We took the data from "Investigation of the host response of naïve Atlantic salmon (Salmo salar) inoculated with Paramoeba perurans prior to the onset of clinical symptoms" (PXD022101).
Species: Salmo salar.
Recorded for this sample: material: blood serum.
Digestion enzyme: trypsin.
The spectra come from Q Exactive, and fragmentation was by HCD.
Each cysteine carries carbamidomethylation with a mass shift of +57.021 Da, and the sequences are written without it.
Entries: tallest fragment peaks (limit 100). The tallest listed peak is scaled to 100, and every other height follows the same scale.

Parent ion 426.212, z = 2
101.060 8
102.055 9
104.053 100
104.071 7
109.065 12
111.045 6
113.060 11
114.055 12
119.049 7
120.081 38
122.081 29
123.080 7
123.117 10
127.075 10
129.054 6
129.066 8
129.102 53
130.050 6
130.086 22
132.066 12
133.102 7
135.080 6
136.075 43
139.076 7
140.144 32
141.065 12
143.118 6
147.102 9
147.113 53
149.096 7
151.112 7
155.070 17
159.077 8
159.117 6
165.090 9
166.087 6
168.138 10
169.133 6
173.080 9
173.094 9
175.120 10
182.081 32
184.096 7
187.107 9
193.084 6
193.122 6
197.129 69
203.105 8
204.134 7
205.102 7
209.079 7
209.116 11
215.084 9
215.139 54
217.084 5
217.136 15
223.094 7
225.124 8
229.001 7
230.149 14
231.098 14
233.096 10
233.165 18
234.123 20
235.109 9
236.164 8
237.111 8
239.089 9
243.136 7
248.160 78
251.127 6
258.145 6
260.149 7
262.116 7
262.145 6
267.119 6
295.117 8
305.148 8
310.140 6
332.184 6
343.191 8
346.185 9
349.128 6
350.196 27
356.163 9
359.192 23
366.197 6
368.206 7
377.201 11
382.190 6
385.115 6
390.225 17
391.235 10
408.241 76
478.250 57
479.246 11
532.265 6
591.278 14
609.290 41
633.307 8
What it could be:
  ELMTETK (99%)
Modified residues: none
Formula: C35H62N8O14S
Monoisotopic mass: 850.4106 Da
Share of listed intensity explained: 36%
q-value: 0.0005
Residues whose order the peaks leave open: E1-L2
Interpreted peaks: 102.055 a1; 104.053 imm. M; 129.102 y1-H2O; 130.086 y1-NH3; 147.113 y1; 215.139 a2; 225.124 b2-H2O; 230.149 y2-H2O; 243.136 b2; 248.160 y2; 305.148 y5^2; 356.163 b3-H2O; 359.192 y3-H2O; 377.201 y3; 478.250 y4; 591.278 y5-H2O; 609.290 y5